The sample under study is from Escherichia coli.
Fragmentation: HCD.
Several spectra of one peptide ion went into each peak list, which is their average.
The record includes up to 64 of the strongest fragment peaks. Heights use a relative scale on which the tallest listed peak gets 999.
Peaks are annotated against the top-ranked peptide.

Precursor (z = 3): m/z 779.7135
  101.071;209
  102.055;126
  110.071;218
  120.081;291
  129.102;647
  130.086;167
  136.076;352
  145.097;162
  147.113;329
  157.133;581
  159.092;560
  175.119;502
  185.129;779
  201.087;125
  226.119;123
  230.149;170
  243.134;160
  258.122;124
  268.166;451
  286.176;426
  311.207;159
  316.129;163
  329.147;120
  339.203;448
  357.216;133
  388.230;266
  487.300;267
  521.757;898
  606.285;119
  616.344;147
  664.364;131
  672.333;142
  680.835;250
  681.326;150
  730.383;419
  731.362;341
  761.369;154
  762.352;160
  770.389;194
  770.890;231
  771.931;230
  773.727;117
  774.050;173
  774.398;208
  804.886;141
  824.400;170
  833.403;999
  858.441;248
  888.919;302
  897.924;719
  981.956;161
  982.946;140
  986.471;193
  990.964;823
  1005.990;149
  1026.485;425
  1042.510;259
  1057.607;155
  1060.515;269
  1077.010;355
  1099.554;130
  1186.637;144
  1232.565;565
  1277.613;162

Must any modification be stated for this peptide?
Yes, list oxidation on W13.

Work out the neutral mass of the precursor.
It comes to 2336.119 Da, via (m/z − 1.00728) × 3.

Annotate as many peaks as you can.
833.403 (y14++); 521.757 (y8-H2O++); 990.964 (y16++); 185.129 (b2+); 897.924 (y15++); 157.133 (a2+); 1232.565 (y10+); 159.092 (immonium W); 175.119 (y1+); 268.166 (b3-H2O+); 339.203 (b4-H2O+); 286.176 (b3+); 1026.485 (y17++); 730.383 (y6+); 1077.010 (y18++); 731.362 (y12++); 888.919 (y15-H2O++); 120.081 (immonium F); 1060.515 (y8+); 487.300 (y4+); 388.230 (y3+); 1042.510 (y8-H2O+); 680.835 (y11++); 858.441 (y7+); 101.071 (immonium Q); 774.050 (p-NH3+++); 230.149 (int(TK)); 824.400 (y14-H2O++); 316.129 (int(WE)); 1277.613 (b12+); 981.956 (y16-H2O++); 681.326 (y11++ iso1); 616.344 (y5+); 672.333 (b6+); 804.886 (y13++); 357.216 (b4+); 102.055 (immonium E); 258.122 (int(AW))

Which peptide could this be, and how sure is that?
LATAWEGFTKGDW[Oxidation]QNEVNVR (confident, 99%)